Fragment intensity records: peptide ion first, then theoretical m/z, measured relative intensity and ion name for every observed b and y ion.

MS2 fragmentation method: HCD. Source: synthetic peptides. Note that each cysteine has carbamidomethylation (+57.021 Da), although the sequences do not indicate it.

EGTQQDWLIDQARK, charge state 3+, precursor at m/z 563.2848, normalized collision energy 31
mz=147.1128 ab=50 assignment=y1
mz=187.0713 ab=70 assignment=b2
mz=251.6584 ab=40 assignment=y4++
mz=288.1190 ab=40 assignment=b3
mz=303.2139 ab=40 assignment=y2
mz=309.1719 ab=190 assignment=y5++
mz=365.7140 ab=330 assignment=y6++
mz=374.2510 ab=80 assignment=y3
mz=422.2560 ab=290 assignment=y7++
mz=502.3096 ab=390 assignment=y4
mz=515.2957 ab=260 assignment=y8++
mz=572.8091 ab=519 assignment=y9++
mz=617.3365 ab=999 assignment=y5
mz=636.8384 ab=709 assignment=y10++
mz=659.2631 ab=40 assignment=b6
mz=700.8677 ab=190 assignment=y11++
mz=730.4206 ab=839 assignment=y6
mz=751.3915 ab=110 assignment=y12++
mz=779.9023 ab=110 assignment=y13++
mz=843.5047 ab=280 assignment=y7
mz=1029.5840 ab=50 assignment=y8

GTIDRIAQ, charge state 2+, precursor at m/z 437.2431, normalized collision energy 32
mz=159.0764 ab=120 assignment=b2
mz=387.1874 ab=40 assignment=b4
mz=487.2987 ab=509 assignment=y4
mz=602.3256 ab=999 assignment=y5
mz=715.4097 ab=270 assignment=y6

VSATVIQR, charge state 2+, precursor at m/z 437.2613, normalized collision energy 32
mz=175.1190 ab=260 assignment=y1
mz=187.1077 ab=220 assignment=b2
mz=303.1775 ab=120 assignment=y2
mz=359.1925 ab=50 assignment=b4
mz=416.2616 ab=400 assignment=y3
mz=515.3300 ab=340 assignment=y4
mz=616.3777 ab=539 assignment=y5
mz=687.4148 ab=829 assignment=y6
mz=774.4468 ab=999 assignment=y7

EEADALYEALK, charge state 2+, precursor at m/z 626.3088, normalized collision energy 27
mz=147.1128 ab=130 assignment=y1
mz=259.0925 ab=290 assignment=b2
mz=260.1969 ab=110 assignment=y2
mz=330.1296 ab=40 assignment=b3
mz=331.2340 ab=180 assignment=y3
mz=445.1565 ab=30 assignment=b4
mz=460.2766 ab=230 assignment=y4
mz=516.1936 ab=30 assignment=b5
mz=623.3399 ab=999 assignment=y5
mz=629.2777 ab=20 assignment=b6
mz=736.4240 ab=699 assignment=y6
mz=807.4611 ab=539 assignment=y7
mz=922.4880 ab=519 assignment=y8
mz=993.5251 ab=749 assignment=y9
mz=1122.5677 ab=30 assignment=y10

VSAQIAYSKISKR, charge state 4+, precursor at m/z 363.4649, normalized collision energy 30
mz=175.1190 ab=460 assignment=y1
mz=187.1077 ab=240 assignment=b2
mz=252.1686 ab=20 assignment=y4++
mz=258.1448 ab=30 assignment=b3
mz=294.5116 ab=20 assignment=y7+++
mz=303.2139 ab=70 assignment=y2
mz=316.2161 ab=260 assignment=y5++
mz=318.1907 ab=20 assignment=y8+++
mz=359.7321 ab=659 assignment=y6++
mz=386.2034 ab=460 assignment=b4
mz=390.2459 ab=609 assignment=y3
mz=426.2468 ab=20 assignment=b12+++
mz=441.2638 ab=999 assignment=y7++
mz=476.7823 ab=789 assignment=y8++
mz=499.2875 ab=120 assignment=b5
mz=503.3300 ab=919 assignment=y4
mz=533.3244 ab=230 assignment=y9++
mz=570.3246 ab=10 assignment=b6
mz=597.3537 ab=50 assignment=y10++
mz=631.4250 ab=340 assignment=y5
mz=632.8723 ab=20 assignment=y11++
mz=718.4570 ab=629 assignment=y6
mz=881.5203 ab=130 assignment=y7
mz=952.5574 ab=100 assignment=y8

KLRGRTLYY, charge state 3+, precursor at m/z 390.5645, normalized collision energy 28
mz=182.0812 ab=999 assignment=y1
mz=306.2086 ab=21 assignment=b5++
mz=345.1445 ab=93 assignment=y2
mz=356.7325 ab=72 assignment=b6++
mz=413.2745 ab=350 assignment=b7++
mz=464.7536 ab=31 assignment=y7++
mz=494.8062 ab=855 assignment=b8++
mz=521.2957 ab=422 assignment=y8++